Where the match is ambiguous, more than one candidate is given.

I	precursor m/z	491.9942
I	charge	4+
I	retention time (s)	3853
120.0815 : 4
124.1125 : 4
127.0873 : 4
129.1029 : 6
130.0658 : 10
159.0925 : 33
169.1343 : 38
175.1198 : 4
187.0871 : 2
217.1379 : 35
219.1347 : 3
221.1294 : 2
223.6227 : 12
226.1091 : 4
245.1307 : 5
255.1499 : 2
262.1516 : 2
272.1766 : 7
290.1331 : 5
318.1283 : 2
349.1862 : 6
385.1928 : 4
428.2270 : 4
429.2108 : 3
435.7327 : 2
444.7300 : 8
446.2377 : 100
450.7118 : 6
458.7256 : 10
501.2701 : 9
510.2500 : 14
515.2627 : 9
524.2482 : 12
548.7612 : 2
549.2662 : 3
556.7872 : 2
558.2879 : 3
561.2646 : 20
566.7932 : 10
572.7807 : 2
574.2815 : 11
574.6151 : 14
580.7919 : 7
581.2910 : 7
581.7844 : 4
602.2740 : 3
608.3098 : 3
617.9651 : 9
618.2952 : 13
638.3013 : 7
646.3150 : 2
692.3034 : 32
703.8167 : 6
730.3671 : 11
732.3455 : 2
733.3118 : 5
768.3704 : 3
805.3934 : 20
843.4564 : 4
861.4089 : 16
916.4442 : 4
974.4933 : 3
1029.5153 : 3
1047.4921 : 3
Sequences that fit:
- IMWSRGDKWLMDPSSR [0.99]
PTMs: none
Mass error: +4.1 ppm
Protein match: Myosin-binding protein C, slow-type isoform X1 (MYBPC1, A0A6J0U5T7)
Location: 607-622
Measured neutral mass: 1963.948 Da
Identified fragments: 159.09: immonium W, 175.12: y1, 217.14: a2, 223.62: y4²⁺, 245.13: b2, 262.15: y2, 290.13: internal MW-CO, 318.13: internal MW, 349.19: y3, 428.23: y4-H2O, 429.21: y4-NH3, 446.24: y4, 561.26: y5, 574.28: y14³⁺, 574.62: y14³⁺+i, 580.79: b9²⁺, 581.29: b9²⁺+i, 617.97: y15³⁺, 618.30: y15³⁺+i, 646.32: y11²⁺, 692.30: y6, 805.39: y7, 974.49: b8

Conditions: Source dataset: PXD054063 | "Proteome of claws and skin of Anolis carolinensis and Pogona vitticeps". The study covers Anolis carolinensis and Pogona vitticeps. Recorded for this sample: material: back skin. Enzyme: trypsin. Tandem mass spectra were obtained on Orbitrap Exploris 480 by means of HCD fragmentation.